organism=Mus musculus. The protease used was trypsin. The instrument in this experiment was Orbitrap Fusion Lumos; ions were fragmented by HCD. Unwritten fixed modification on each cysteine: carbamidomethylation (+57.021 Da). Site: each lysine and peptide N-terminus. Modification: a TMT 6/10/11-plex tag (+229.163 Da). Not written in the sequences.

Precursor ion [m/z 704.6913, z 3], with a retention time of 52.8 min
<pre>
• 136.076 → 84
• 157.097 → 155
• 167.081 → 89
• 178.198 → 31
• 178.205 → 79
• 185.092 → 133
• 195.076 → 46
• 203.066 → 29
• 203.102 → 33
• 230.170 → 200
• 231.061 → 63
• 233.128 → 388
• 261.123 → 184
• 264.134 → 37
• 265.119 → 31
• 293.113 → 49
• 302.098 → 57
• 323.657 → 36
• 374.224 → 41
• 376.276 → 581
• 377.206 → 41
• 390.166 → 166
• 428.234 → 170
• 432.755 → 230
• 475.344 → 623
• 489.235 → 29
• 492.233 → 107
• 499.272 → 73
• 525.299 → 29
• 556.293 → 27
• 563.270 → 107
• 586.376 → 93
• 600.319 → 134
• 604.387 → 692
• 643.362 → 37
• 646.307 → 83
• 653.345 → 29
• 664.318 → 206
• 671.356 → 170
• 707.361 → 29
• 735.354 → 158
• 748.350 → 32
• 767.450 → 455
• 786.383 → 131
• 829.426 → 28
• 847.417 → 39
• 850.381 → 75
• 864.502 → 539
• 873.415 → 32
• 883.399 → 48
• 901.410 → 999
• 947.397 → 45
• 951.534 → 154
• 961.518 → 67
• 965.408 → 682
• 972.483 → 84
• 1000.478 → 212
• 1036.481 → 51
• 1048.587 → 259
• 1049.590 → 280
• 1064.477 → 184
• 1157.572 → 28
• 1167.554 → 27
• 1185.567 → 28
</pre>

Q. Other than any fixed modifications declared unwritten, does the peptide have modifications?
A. Yes, modified as follows: oxidation on M1 and deamidation on N6.

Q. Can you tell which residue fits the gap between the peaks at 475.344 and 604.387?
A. The residue matching the gap of 129.043 is glutamate (E), residue mass 129.043.

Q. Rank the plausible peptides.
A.
  M[+15.9949]DATAN[+0.9840]DVPSPYEVK, probability 99%

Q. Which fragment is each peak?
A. 901.410 -> b7-CH4SO, 604.387 -> y3, 965.408 -> b7, 475.344 -> y2, 376.276 -> y1, 864.502 -> y5, 767.450 -> y4, 233.128 -> internal-PY-CO, 1049.590 -> y7 iso1, 1048.587 -> y7, 432.755 -> y5++, 1000.478 -> b8-CH4SO, 664.318 -> b4, 230.170 -> cleaved tag, 1064.477 -> b8, 261.123 -> internal-PY, 428.234 -> b2-CH4SO, 671.356 -> b5-CH4SO, 390.166 -> internal-PYE, 735.354 -> b5, 157.097 -> internal-PS-CO, 951.534 -> y6, 600.319 -> b4-CH4SO, 185.092 -> internal-PS, 786.383 -> b6-CH4SO, 492.233 -> b2, 563.270 -> b3, 586.376 -> y3-H2O, 167.081 -> internal-PS-H2O, 136.076 -> immonium Y, 646.307 -> b4-H2O, 850.381 -> b6, 499.272 -> b3-CH4SO, 231.061 -> internal-N[+0.9840]D, 302.098 -> internal-AN[+0.9840]D, 1036.481 -> a8, 293.113 -> internal-YE, 947.397 -> b7-H2O, 377.206 -> b1, 265.119 -> internal-YE-CO, 707.361 -> a5, 203.066 -> internal-N[+0.9840]D-CO, 489.235 -> internal-PYEV

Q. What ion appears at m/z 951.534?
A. m/z 951.534 is y6: the last 6 residues (SPYEVK), charge 1+.